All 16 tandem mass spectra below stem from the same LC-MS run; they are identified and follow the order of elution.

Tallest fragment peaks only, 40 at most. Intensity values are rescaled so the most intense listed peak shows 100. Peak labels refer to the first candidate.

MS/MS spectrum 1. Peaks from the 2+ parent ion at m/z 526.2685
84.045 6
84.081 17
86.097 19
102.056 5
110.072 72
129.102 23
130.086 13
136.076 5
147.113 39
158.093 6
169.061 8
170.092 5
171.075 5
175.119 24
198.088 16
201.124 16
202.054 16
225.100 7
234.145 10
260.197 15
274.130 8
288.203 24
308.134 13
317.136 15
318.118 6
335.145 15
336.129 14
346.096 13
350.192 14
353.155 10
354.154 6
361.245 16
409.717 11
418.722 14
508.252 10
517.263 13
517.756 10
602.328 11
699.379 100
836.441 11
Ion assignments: 699.379 y6 | 110.072 immonium H | 175.119 y1 | 288.203 y2 | 86.097 immonium L/I | 198.088 b2-18 | 335.145 b3-18 | 418.722 y7^2 | 350.192 y6^2 | 336.129 b3-17 | 517.263 precursor-18^2 | 836.441 y7 | 409.717 y7-18^2 | 602.328 y5 | 517.756 precursor-17^2 | 353.155 b3 | 225.100 int(SH) | 158.093 y1-17 | 84.045 immonium E-18 | 102.056 immonium E
Suggested sequence: QSHPANELR [99%]
Mods: none | Chemical formula: C43H70N16O15 | Theoretical neutral mass: 1050.5207 Da | Source protein: Ras GTPase-activating protein-binding protein gtbp-1 (gtbp-1, Q21351) | Species: Caenorhabditis elegans

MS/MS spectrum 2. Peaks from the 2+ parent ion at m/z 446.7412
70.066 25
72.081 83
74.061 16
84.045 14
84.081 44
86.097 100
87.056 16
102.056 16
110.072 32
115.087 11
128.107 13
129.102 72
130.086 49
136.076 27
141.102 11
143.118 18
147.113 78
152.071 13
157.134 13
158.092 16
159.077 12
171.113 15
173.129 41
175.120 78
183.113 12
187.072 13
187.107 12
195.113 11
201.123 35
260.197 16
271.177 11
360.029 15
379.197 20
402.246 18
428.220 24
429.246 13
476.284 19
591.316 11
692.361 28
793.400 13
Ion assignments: 72.081 immonium V | 175.120 y1 | 173.129 a2 | 201.123 b2 | 692.361 y6 | 476.284 y4 | 74.061 immonium T | 158.092 y1-17 | 793.400 y7 | 183.113 b2-18 | 591.316 y5
Suggested sequence: VTTDVTTR [99%]
Mods: none | Chemical formula: C36H65N11O15 | Theoretical neutral mass: 891.4662 Da | Source protein: Transmembrane matrix receptor MUP-4 (mup-4, Q21281) | Species: Caenorhabditis elegans

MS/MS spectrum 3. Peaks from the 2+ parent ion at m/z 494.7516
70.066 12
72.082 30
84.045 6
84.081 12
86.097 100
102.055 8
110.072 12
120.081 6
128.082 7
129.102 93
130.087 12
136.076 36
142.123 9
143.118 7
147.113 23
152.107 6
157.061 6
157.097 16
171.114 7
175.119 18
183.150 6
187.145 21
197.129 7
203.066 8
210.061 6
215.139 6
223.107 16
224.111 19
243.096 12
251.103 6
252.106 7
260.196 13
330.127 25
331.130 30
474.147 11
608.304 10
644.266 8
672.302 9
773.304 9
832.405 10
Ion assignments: 86.097 immonium L/I | 129.102 a2 | 72.082 immonium V | 147.113 y1 | 157.097 b2 | 260.196 y2 | 84.081 immonium K-17 | 130.087 y1-17 | 474.147 int(DNDE) | 832.405 y7 | 102.055 immonium E | 84.045 immonium E-18
Suggested sequence: GVDNDEVIK [90%]
Mods: none | Chemical formula: C41H69N11O17 | Theoretical neutral mass: 987.4873 Da

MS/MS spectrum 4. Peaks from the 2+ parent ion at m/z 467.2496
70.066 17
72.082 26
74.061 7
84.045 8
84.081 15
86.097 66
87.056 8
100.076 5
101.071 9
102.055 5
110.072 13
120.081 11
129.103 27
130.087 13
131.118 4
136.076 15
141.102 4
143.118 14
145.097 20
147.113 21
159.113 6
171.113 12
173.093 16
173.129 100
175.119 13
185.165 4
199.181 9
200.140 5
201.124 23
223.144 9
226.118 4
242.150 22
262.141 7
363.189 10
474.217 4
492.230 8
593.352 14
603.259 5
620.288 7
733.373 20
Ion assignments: 173.129 a2 | 86.097 immonium L/I | 129.103 y1-18 | 201.124 b2 | 242.150 int(LQ) | 147.113 y1 | 733.373 y6 | 84.081 immonium K-17 | 130.087 y1-17 | 363.189 y3 | 101.071 immonium Q | 492.230 y4 | 84.045 immonium E-18 | 620.288 y5 | 262.141 y2 | 74.061 immonium T | 603.259 y5-17 | 102.055 immonium E | 474.217 y4-18
Suggested sequence: SILQETDK [99%]
Mods: none | Chemical formula: C39H68N10O16 | Theoretical neutral mass: 932.4815 Da | Source protein: Large ribosomal subunit protein uL10m (mrpl-10, Q21083) | Species: Caenorhabditis elegans

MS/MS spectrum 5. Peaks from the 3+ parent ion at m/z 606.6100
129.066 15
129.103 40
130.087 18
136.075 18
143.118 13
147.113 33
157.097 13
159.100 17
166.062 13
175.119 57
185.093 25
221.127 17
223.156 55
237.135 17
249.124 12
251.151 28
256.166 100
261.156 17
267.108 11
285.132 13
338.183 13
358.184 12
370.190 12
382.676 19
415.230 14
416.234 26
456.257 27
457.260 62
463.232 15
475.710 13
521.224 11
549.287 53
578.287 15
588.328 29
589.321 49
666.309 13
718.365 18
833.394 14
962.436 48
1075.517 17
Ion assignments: 129.103 y1-18 | 147.113 y1 | 382.676 b6^2 | 130.087 y1-17 | 237.135 b2 | 261.156 y2 | 475.710 b8^2 | 666.309 y5
Suggested sequence: VHFHDQADTTFEENK [90%]
Mods: none | Chemical formula: C79H112N22O28 | Theoretical neutral mass: 1816.8016 Da | Source protein: Protein Scribble homolog let-413 (let-413, O61967) | Species: Caenorhabditis elegans

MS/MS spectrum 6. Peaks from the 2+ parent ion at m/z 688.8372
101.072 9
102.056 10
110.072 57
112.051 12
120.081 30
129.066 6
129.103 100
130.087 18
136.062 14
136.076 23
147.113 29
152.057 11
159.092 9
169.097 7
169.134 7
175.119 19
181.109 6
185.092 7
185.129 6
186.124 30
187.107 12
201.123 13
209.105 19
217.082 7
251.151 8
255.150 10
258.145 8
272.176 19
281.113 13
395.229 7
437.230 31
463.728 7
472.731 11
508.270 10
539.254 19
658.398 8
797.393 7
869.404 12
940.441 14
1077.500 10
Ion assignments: 110.072 immonium H | 437.230 b3 | 120.081 immonium F | 272.176 a2 | 539.254 y11^2 | 940.441 y10 | 281.113 y2 | 869.404 y9 | 1077.500 y11 | 508.270 b4 | 159.092 immonium W
Suggested sequence: WLHAATSGSGKFD [90%]
Mods: none | Chemical formula: C62H89N17O19 | Theoretical neutral mass: 1375.6521 Da | Source protein: Nucleoside hydrolase (Y43F8C.13, Q9XWN7) | Species: Caenorhabditis elegans

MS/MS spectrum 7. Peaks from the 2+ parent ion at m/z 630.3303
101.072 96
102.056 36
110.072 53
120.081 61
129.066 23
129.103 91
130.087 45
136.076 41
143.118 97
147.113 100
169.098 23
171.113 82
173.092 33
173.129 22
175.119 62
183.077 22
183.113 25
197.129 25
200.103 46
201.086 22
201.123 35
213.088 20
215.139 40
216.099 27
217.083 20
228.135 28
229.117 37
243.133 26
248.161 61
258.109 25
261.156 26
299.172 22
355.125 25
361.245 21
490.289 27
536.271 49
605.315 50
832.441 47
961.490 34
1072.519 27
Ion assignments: 147.113 y1 | 143.118 a2 | 101.072 immonium Q | 129.103 y1-18 | 171.113 b2 | 248.161 y2 | 605.315 y5 | 536.271 y9-18^2 | 832.441 y7 | 200.103 int(AQ) | 130.087 y1-17 | 215.139 int(IT) | 229.117 int(ID) | 102.056 immonium E | 201.123 int(ID-28) | 961.490 y8 | 228.135 int(NI) | 490.289 y4 | 1072.519 y9-17 | 243.133 int(EI) | 197.129 int(IT-18) | 258.109 int(QE) | 299.172 b3 | 361.245 y3
Suggested sequence: VAQENIDEITK [99%]
Mods: none | Chemical formula: C53H90N14O21 | Theoretical neutral mass: 1258.6405 Da | Source protein: Myosin-3 (myo-3, P12844) | Species: Caenorhabditis elegans

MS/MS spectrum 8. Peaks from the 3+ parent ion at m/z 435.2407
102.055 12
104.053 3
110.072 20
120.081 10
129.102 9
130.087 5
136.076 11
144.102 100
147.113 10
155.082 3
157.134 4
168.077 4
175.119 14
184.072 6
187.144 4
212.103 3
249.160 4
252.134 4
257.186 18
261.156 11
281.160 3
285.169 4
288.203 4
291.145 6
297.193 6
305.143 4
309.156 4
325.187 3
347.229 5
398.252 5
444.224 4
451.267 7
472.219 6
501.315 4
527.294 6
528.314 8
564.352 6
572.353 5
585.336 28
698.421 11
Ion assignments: 102.055 immonium E | 147.113 y1 | 129.102 y1-18 | 527.294 b4 | 347.229 y3 | 130.087 y1-17 | 398.252 b3 | 285.169 b2 | 104.053 immonium M
Suggested sequence: RQLEAEMVSLK [90%]
Mods: none | Chemical formula: C55H98N16O18S | Theoretical neutral mass: 1302.6966 Da | Source protein: DUF148 domain-containing protein (CELE_Y47G6A.15, Q65XX4) | Species: Caenorhabditis elegans

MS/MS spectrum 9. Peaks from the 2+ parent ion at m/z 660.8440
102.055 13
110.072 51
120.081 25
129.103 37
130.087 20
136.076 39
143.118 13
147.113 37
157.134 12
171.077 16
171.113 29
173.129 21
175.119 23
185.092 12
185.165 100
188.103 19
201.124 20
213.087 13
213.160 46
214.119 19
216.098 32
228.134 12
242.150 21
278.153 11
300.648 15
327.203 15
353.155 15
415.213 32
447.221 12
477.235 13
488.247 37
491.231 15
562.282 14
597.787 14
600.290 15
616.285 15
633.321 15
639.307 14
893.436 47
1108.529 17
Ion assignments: 185.165 a2 | 110.072 immonium H | 893.436 y7 | 213.160 b2 | 136.076 immonium Y | 129.103 y1-18 | 147.113 y1 | 415.213 y3 | 216.098 int(NT) | 120.081 immonium F | 130.087 y1-17 | 188.103 int(NT-28) | 214.119 int(VN) | 1108.529 y9 | 327.203 b3 | 616.285 int(PYAFH) | 633.321 y5 | 562.282 y4 | 447.221 y7^2 | 278.153 y2
Suggested sequence: IVNTPYAFHMK [99%]
Mods: none | Chemical formula: C62H93N15O15S | Theoretical neutral mass: 1319.6696 Da | Source protein: Transmembrane 9 superfamily member (CELE_ZK858.6, B3WFW5) | Species: Caenorhabditis elegans

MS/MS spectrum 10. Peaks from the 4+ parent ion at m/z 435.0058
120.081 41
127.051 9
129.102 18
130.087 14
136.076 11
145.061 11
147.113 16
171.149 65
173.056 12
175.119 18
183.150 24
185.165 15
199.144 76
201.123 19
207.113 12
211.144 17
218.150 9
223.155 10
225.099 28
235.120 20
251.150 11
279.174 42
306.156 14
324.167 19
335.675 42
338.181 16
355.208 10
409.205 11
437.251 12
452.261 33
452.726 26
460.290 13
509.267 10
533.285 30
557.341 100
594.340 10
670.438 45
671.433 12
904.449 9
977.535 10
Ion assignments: 120.081 immonium F | 452.261 y4 | 324.167 int(VSH) | 201.123 y2-17 | 129.102 y1-18 | 147.113 y1 | 338.181 y3-17 | 185.165 a2 | 306.156 int(PHA) | 130.087 y1-17 | 437.251 b4 | 355.208 y3 | 977.535 y8 | 594.340 y10^2 | 218.150 y2
Suggested sequence: IVSHLPLFQLHPHAK [99%]
Mods: none | Chemical formula: C83H129N23O18 | Theoretical neutral mass: 1735.9886 Da | Source protein: CCR4-NOT transcription complex subunit let-711 (let-711, Q20937) | Species: Caenorhabditis elegans

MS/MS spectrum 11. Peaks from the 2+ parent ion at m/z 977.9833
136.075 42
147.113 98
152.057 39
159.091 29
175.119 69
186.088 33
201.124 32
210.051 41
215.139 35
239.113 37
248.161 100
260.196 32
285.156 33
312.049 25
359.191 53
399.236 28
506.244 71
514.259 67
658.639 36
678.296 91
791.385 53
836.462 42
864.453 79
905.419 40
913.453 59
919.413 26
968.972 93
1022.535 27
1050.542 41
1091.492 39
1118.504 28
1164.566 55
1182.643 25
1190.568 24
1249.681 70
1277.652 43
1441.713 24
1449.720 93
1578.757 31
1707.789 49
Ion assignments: 248.161 y2 | 147.113 y1 | 968.972 precursor-18^2 | 1449.720 b13 | 678.296 y6 | 864.453 b8 | 506.244 y4 | 514.259 b4 | 913.453 y16^2 | 1164.566 b10 | 791.385 y7 | 359.191 y3-18 | 1707.789 b15 | 1277.652 b11 | 836.462 a8 | 1050.542 b9 | 905.419 y8 | 1091.492 y9 | 215.139 a2 | 285.156 int(NIG) | 1578.757 b14 | 159.091 immonium W | 399.236 b3 | 1022.535 a9 | 1441.713 y13 | 1190.568 y10
Suggested sequence: EIRDGPPVWNIGDEETK [98%]
Mods: none | Chemical formula: C85H131N23O30 | Theoretical neutral mass: 1953.9432 Da | Source protein: Fatty acid synthase (fasn-1, P91871) | Species: Caenorhabditis elegans

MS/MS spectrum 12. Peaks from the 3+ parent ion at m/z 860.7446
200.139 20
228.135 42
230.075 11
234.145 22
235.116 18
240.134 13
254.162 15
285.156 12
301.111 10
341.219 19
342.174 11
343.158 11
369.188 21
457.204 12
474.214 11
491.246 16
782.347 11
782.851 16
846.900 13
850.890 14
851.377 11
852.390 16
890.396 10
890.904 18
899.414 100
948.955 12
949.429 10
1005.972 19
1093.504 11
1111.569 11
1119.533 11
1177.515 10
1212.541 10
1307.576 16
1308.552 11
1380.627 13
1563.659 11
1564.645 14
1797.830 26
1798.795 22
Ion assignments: 899.414 y15^2 | 228.135 b3 | 1797.830 y15 | 234.145 y2 | 200.139 a3 | 1005.972 y17^2 | 890.904 y15-17^2 | 782.851 y13^2+i | 491.246 y4 | 850.890 y14^2 | 285.156 int(GIN) | 948.955 y16^2 | 457.204 b6 | 1119.533 y20^2 | 782.347 y13^2 | 343.158 b4 | 474.214 y4-17 | 890.396 y15-18^2
Suggested sequence: GVADGGINVPHSESRFFGFDQESK [90%]
Mods: none | Chemical formula: C113H166N32O38 | Theoretical neutral mass: 2579.2041 Da | Source protein: Large ribosomal subunit protein uL18 (rpl-5, P49405) | Species: Caenorhabditis elegans

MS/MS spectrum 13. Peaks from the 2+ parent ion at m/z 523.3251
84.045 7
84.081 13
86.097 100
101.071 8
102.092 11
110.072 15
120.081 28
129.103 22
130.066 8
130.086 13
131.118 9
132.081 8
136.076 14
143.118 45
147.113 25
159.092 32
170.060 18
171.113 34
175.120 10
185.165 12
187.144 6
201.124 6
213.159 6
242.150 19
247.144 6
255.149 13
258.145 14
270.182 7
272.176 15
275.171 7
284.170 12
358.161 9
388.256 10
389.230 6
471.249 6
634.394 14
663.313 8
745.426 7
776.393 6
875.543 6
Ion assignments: 86.097 immonium L/I | 143.118 a2 | 171.113 b2 | 120.081 immonium F | 147.113 y1 | 129.103 y1-18 | 242.150 int(LQ) | 258.145 y2-17 | 634.394 y5 | 84.081 immonium K-17 | 130.086 y1-17 | 185.165 int(VL-28) | 388.256 y3 | 101.071 immonium Q | 275.171 y2 | 84.045 immonium Q-17 | 745.426 y6-17 | 213.159 int(VL) | 247.144 int(FV) | 875.543 y7
Suggested sequence: AVLQFVLQK [99%]
Mods: none | Chemical formula: C50H84N12O12 | Theoretical neutral mass: 1044.6332 Da | Source protein: Nucleolar protein 6 (nol-6, Q95XY4) | Species: Caenorhabditis elegans

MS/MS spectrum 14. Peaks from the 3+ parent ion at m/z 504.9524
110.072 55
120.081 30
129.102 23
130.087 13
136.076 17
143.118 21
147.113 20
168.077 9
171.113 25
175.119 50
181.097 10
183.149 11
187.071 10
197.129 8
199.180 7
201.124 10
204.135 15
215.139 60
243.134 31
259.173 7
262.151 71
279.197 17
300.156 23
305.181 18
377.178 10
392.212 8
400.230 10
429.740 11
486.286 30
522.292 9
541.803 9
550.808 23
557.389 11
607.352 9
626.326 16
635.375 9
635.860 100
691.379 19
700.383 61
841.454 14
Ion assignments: 635.860 y11^2 | 700.383 y12^2 | 215.139 a2 | 175.119 y1 | 243.134 b2 | 486.286 y8^2 | 171.113 int(GL) | 300.156 b3 | 550.808 y9^2 | 143.118 int(GL-28) | 691.379 y12-18^2 | 279.197 y4^2 | 841.454 y7-17 | 429.740 y7^2 | 557.389 y4 | 187.071 int(EG) | 607.352 y10^2 | 541.803 y9-18^2
Suggested sequence: IEGLELGEDILRR [99%]
Mods: none | Chemical formula: C65H113N19O22 | Theoretical neutral mass: 1511.8308 Da | Source protein: Calponin-like protein clik-2 (clik-2, Q09936) | Species: Caenorhabditis elegans

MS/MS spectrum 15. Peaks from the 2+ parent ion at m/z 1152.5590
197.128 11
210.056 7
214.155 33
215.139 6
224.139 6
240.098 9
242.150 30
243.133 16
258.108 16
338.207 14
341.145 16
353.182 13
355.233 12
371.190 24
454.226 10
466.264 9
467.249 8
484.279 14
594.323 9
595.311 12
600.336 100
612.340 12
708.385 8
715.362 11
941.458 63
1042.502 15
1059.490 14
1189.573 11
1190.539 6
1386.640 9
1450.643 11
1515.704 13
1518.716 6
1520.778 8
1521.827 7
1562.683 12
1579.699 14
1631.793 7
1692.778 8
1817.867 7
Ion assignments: 600.336 y5 | 941.458 y8 | 214.155 a2 | 242.150 b2 | 371.190 int(IEQ) | 341.145 int(PDQ) | 243.133 int(IE) | 258.108 int(EQ) | 1042.502 y9 | 338.207 b3-17 | 484.279 b4 | 1579.699 y14 | 1515.704 y14-64 | 353.182 int(IEQ-18) | 595.311 b5-17 | 612.340 b5 | 355.233 b3 | 1562.683 y14-17 | 1189.573 y10 | 1450.643 y13 | 715.362 y6 | 454.226 int(PDQL) | 240.098 int(EQ-18) | 594.323 b5-18 | 466.264 b4-18 | 1692.778 y15 | 467.249 b4-17 | 708.385 b6-17 | 215.139 int(IE-28) | 224.139 b2-18
Suggested sequence: QIIEQIEGGM(ox)FTPEDPDQLK [99%]
Mods: oxidation on M10 | Chemical formula: C100H158N24O36S | Theoretical neutral mass: 2303.0991 Da | Source protein: Alpha-1,4 glucan phosphorylase (pygl-1, Q9N5U1) | Species: Caenorhabditis elegans

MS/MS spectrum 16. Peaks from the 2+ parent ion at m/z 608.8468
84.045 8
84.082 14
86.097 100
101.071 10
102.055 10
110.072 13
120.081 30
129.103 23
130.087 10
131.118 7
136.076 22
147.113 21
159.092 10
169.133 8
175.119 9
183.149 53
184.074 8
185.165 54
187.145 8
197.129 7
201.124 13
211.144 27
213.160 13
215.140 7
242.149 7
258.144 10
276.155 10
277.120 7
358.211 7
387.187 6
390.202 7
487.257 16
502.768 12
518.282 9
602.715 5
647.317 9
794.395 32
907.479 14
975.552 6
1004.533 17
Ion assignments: 86.097 immonium L/I | 185.165 a2 | 183.149 int(IP-28) | 794.395 y6 | 120.081 immonium F | 211.144 int(IP) | 129.103 y1-18 | 147.113 y1 | 1004.533 y8 | 487.257 int(PLFE) | 907.479 y7 | 84.082 immonium K-17 | 213.160 b2 | 502.768 y8^2 | 258.144 y2-18 | 276.155 y2 | 130.087 y1-17 | 102.055 immonium E | 518.282 y4 | 84.045 immonium E-18 | 277.120 int(FE) | 390.202 int(LFE) | 358.211 int(PLF) | 387.187 y3-18
Suggested sequence: VIPLFEIEEK [99%]
Mods: none | Chemical formula: C58H93N11O17 | Theoretical neutral mass: 1215.6751 Da | Source protein: TPR_REGION domain-containing protein (ttc-37, Q9BKR2) | Species: Caenorhabditis elegans

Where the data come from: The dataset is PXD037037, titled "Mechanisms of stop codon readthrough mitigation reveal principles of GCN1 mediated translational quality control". Organisms in this study: Caenorhabditis elegans and Homo sapiens. The digest was prepared with trypsin. Mass spectrometer Q Exactive HF, fragmentation HCD.